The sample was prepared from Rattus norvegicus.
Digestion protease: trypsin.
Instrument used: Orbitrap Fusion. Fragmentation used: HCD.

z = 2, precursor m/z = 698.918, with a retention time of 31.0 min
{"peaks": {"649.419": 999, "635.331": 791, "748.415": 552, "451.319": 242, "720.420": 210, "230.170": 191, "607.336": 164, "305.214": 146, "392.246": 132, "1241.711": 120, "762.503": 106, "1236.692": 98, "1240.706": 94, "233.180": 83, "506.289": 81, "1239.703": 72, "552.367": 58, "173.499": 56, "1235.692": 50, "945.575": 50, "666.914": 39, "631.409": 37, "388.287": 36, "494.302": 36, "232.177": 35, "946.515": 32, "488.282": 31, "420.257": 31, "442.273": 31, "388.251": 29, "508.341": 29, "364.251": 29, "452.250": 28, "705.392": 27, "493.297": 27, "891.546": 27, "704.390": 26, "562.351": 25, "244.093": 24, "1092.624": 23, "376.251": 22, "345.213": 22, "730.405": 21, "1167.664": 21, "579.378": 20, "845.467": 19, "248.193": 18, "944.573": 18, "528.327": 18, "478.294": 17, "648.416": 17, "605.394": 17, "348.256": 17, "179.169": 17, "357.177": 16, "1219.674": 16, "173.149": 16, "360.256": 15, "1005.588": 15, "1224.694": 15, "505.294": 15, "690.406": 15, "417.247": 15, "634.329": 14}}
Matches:
- (+304.21)-SNEIPTK(+304.21): 0.99
Theoretical neutral mass: 1395.8219 Da
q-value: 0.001
Measured neutral mass: 1395.821 Da
Peak identities: int NE at 244.093, intact tag at 305.214, int NEI at 357.177, a1 at 364.251, b1 at 392.246, y1 at 451.319, a2 at 478.294, b2-H2O at 488.282, b2 at 506.289, y2 at 552.367, a3 at 607.336, y3-H2O at 631.409, b3 at 635.331, y3 at 649.419, p-NH3++ at 690.406, a4 at 720.420, b4-H2O at 730.405, b4 at 748.415, y4 at 762.503, b5 at 845.467, y5 at 891.546, b6 at 946.515, y6 at 1005.588